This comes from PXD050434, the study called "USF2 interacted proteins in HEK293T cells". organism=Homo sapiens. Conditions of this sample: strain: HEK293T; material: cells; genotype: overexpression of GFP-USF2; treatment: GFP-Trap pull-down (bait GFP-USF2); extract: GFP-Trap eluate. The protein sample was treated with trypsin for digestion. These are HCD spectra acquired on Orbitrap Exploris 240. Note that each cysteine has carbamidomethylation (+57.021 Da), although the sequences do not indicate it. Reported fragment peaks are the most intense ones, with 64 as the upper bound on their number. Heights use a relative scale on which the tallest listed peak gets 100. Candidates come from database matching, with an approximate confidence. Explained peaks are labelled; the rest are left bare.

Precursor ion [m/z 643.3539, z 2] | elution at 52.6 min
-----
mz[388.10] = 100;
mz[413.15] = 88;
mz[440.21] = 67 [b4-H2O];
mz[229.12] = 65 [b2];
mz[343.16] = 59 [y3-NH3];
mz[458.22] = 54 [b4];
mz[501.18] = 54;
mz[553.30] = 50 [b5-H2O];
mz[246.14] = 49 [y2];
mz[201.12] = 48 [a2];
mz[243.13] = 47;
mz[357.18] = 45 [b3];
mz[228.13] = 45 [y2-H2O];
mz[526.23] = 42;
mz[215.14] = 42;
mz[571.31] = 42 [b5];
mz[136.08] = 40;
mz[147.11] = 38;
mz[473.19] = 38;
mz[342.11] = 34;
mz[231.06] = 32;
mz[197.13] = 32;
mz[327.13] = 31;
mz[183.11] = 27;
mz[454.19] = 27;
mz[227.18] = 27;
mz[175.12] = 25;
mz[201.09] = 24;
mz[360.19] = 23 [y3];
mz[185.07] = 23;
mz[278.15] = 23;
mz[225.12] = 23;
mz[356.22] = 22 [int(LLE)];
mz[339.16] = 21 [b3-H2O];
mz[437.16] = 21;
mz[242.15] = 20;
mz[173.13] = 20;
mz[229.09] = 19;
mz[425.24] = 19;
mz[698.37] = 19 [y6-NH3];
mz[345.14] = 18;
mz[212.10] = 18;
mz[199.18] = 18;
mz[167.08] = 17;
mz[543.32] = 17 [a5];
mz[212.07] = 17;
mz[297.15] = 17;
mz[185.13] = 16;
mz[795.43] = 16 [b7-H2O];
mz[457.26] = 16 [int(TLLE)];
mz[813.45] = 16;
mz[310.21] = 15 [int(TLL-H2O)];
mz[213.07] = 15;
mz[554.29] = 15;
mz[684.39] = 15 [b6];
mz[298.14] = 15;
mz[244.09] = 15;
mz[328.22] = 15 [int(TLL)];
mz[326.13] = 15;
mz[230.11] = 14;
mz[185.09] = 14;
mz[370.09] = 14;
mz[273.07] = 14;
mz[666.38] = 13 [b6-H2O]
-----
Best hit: LDQTLLELNNL - 0.99
Intensity explained: 38%
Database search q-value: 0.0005
Observed mass: 1284.693 Da
Termini: one end was not made by the enzyme
Residues the ladder does not order: L1-D2, E7-L8, N10-L11